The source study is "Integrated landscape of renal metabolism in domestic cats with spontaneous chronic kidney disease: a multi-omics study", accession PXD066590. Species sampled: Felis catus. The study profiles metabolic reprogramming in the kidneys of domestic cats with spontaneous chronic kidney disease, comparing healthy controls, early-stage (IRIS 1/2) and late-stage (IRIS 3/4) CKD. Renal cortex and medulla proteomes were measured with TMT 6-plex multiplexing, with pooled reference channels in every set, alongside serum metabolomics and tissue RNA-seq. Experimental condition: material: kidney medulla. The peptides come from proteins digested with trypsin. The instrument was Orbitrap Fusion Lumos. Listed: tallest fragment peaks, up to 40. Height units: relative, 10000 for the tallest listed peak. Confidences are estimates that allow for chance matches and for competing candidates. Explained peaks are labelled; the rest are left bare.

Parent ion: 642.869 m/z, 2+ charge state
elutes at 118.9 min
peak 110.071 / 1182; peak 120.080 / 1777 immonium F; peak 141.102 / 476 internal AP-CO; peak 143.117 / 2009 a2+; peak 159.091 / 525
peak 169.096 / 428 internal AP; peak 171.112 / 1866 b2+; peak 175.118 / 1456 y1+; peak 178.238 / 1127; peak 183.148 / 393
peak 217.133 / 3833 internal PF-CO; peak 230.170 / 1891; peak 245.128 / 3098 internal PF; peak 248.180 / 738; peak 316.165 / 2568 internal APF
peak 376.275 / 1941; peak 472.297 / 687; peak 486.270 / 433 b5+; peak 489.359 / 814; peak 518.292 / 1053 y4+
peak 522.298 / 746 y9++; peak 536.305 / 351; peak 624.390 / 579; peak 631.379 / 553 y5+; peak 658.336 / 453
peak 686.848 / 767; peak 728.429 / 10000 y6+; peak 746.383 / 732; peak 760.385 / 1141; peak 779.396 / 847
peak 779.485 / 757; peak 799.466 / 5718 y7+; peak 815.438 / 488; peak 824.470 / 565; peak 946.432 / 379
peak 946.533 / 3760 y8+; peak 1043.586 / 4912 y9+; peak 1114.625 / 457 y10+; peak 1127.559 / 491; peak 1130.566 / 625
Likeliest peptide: GLAPFAPITLER [99%]
Mods: none | Chemical formula: C60H97N15O16 | Monoisotopic mass: 1283.7238 Da | Bonds covered: 8 of 11 | Protein: Angiotensinogen (AGT, A0ABI7XUA2) | Protein's organism: Felis catus | Order taken from the database: G1-L2, T9-E11